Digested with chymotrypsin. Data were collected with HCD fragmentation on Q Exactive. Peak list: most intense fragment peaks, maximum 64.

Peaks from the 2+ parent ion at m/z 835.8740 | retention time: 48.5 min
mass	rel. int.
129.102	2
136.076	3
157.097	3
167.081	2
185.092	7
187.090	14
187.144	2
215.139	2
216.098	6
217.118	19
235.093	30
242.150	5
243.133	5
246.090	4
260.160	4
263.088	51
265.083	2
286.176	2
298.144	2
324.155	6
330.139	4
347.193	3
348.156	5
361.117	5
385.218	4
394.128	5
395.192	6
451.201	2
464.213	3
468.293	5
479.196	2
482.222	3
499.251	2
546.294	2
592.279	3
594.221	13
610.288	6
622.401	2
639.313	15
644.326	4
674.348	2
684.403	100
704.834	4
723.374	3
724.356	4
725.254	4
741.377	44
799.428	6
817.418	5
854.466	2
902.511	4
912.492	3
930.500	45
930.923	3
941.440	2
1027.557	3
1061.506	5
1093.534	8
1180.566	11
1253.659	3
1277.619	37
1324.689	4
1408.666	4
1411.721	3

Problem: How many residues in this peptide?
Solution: 14 residues long.

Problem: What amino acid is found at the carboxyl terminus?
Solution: Threonine, written T.

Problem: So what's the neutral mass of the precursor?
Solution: By the relation M = (m/z − 1.00728) × 2, M is 1669.733 Da.

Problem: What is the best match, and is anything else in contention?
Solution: MMMPSYMDPRITPT
Estimated probability: 0.98

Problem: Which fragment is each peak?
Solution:
217.118	y2
684.403	y6
799.428	y7
1093.534	y9
1180.566	y10
1277.619	y11
639.313	y11(2+)
1408.666	y12
704.834	y12(2+)
263.088	b2
394.128	b3
235.093	a2
157.097	int PS-CO
167.081	int PS-H2O
185.092	int PS
187.144	int IT-CO
215.139	int IT
348.156	int PSY
468.293	int PRIT
479.196	int MPSY
594.221	int PSYMD
136.076	Imm-Y

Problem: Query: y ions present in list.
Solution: y2, y6, y7, y9, y10, y11 and y12.

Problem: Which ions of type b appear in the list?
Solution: b2 and b3.

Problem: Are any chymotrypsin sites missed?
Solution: Number missed: 1, directly after Y6.